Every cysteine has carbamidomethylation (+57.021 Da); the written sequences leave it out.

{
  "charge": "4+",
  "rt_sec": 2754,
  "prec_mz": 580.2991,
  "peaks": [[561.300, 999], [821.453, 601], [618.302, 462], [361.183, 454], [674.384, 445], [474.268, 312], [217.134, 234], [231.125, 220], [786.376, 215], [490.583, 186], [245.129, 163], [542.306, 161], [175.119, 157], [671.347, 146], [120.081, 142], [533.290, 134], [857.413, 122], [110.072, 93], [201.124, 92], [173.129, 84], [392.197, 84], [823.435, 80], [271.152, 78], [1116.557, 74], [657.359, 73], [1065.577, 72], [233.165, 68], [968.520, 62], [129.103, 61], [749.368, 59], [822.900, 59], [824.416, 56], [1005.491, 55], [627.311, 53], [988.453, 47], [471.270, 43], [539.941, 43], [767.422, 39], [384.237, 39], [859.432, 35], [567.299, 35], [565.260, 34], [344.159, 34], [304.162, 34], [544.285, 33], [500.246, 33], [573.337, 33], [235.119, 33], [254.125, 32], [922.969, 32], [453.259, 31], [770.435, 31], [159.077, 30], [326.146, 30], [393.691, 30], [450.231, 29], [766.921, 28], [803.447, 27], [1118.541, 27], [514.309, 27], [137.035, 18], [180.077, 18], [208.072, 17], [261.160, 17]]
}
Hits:
- NRISAEDAMKHPFFLSLGER, 0.99
PTMs: none | Theoretical neutral mass: 2317.1637 Da | Explained intensity: 85% | Source protein: Cyclin-dependent kinase 16 (CDK16, Q00536) | Position in protein: 433-452 | Measured neutral mass: 2317.167 Da | Order not shown by the fragments: N1-R2
Marked peaks: [(561.300, "y5"), (821.453, "y7"), (618.302, "b11-18(2+)"), (361.183, "y3"), (674.384, "y6"), (474.268, "y4"), (217.134, "internal PF-28"), (786.376, "b7"), (245.129, "internal PF"), (542.306, "b5"), (175.119, "y1"), (671.347, "b6"), (120.081, "immonium F"), (533.290, "y9(2+)"), (857.413, "b8"), (110.072, "immonium H"), (201.124, "internal IS"), (173.129, "internal IS-28"), (392.197, "internal PFF"), (271.152, "b2"), (1116.557, "b10"), (657.359, "y6-17"), (1065.577, "y9"), (233.165, "internal FL-28"), (968.520, "y8"), (749.368, "b13(2+)"), (822.900, "b14(2+)"), (824.416, "y14(2+)"), (627.311, "b11(2+)"), (988.453, "b9"), (471.270, "b4"), (384.237, "b3"), (344.159, "y3-17"), (304.162, "y2"), (235.119, "internal HP"), (254.125, "b2-17"), (922.969, "b16(2+)"), (453.259, "b4-18"), (159.077, "internal SA"), (393.691, "b7(2+)"), (803.447, "y7-18"), (514.309, "a5"), (261.160, "internal FL")]

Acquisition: The analysed material came from Homo sapiens. Proteolytic enzyme: trypsin. Precursors were fragmented using HCD.